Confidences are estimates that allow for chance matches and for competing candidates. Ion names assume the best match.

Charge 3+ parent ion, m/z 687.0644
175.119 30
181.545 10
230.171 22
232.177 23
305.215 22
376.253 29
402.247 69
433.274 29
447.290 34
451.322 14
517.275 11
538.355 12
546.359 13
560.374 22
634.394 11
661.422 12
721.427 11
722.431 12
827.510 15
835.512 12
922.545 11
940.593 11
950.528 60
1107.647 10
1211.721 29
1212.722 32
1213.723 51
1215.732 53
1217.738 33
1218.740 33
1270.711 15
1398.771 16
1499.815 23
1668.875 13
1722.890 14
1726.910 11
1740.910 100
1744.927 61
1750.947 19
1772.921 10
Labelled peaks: 175.119 = y1 | 402.247 = y3 | 517.275 = y4 | 1107.647 = y7 | 1270.711 = y8 | 1398.771 = y9 | 1499.815 = y10 | 376.253 = b1 | 447.290 = b2 | 560.374 = b3 | 661.422 = b4 | 305.215 = tag ion
Proposed peptide: (+304.21)-AALTQYSAK(+304.21)DINR, probability 99%
Formula: C78[13C]14H153N21[15N]4O27; Error: -0.2 ppm; Explained intensity: 29%; Cleavages seen: 9 of 12; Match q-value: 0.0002; From protein: SRC kinase signaling inhibitor 1 (Srcin1, Q9QWI6); Protein's organism: Mus musculus; Observed mass: 2058.171 Da; Residues whose order the peaks leave open: S7-K9, I11-N12

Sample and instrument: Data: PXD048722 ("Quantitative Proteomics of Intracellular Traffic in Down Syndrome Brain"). Taxonomy: Mus musculus. The sample: strain: Ts65Dn x B6C3F1 offspring; material: cerebral cortex synaptic fraction; extract: Triton-insoluble synaptic fraction. Cleavage enzyme: trypsin. Mass spectrometer used: Orbitrap Fusion.